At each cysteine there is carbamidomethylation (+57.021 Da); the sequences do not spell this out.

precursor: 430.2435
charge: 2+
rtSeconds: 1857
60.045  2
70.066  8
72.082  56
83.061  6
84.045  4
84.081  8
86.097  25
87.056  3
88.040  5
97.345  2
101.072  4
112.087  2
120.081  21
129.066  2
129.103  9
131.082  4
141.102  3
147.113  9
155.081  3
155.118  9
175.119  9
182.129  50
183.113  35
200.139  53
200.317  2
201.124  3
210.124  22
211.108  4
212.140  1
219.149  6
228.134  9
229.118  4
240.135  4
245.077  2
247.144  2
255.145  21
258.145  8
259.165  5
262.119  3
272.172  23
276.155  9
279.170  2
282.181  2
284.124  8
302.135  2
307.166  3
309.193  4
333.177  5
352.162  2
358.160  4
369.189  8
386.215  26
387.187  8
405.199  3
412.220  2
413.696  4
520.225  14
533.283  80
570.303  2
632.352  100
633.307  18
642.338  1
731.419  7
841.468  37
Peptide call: QVVFNPR [99%]
Modified residues: none
Precursor error: +1.5 ppm
Intensity explained: 60%
Cleavages seen: 6 of 6
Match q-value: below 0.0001
Protein: Chaperone protein HtpG (htpG, A0AAE6M825)
Observed mass: 858.472 Da
Order not shown by the fragments: none
What each peak is:
632.352	y5
533.283	y4
72.082	imm V
200.139	a2
386.215	y3
272.172	y2
210.124	b2-H2O
255.145	y2-NH3
120.081	imm F
175.119	y1
228.134	b2
369.189	y3-NH3
70.066	imm P
731.419	y6
219.149	int VF-CO
309.193	b3-H2O
101.072	a1
84.045	imm Q-NH3
211.108	b2-NH3
262.119	int FN
87.056	imm N
247.144	int VF
112.087	imm R-NH3
570.303	b5-H2O

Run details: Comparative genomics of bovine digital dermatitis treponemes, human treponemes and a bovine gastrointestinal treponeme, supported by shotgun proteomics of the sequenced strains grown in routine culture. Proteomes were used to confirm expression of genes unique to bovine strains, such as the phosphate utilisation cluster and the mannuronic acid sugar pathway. The proteins were cleaved with trypsin. Instrument = Q Exactive.